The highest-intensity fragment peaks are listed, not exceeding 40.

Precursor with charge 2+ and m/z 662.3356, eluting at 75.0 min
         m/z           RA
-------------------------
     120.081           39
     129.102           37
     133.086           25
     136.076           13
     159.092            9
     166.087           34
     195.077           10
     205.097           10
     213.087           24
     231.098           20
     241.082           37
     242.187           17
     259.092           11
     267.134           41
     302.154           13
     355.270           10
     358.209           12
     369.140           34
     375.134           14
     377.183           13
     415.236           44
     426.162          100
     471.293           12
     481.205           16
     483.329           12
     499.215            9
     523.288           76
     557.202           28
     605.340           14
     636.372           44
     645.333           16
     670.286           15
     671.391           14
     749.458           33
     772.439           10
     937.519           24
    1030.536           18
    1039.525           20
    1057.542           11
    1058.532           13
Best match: EEQGMILKQTF (prob. 99%)
Modified residues: none
Calculated mass: 1322.6540 Da
Intensity explained: 73%
Backbone bonds with an ion: 7 of 10
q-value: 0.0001
Protein: DNA ligase 1 (LIG1, P18858)
Species: Homo sapiens
Measured neutral mass: 1322.657 Da
Ion assignments: 120.081 = imm. F, 166.087 = y(1)+, 231.098 = a(2)+, 241.082 = b(2)-H2O+, 242.187 = internal-LK, 259.092 = b(2)+, 267.134 = y(2)+, 302.154 = internal-GMI, 355.270 = internal-ILK, 358.209 = internal-KQT, 369.140 = b(3)-H2O+, 377.183 = y(3)-H2O+, 415.236 = internal-GMIL, 426.162 = b(4)-H2O+, 471.293 = internal-LKQT, 483.329 = internal-ILKQ, 523.288 = y(4)+, 557.202 = b(5)-H2O+, 636.372 = y(5)+, 670.286 = b(6)-H2O+, 749.458 = y(6)+, 937.519 = y(8)+, 1039.525 = b(9)-H2O+, 1057.542 = b(9)+

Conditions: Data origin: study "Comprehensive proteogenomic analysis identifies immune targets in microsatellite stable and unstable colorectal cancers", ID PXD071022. Taxon: Homo sapiens. Enzyme field: none; sample not digested. The instrument in this experiment was Orbitrap Ascend.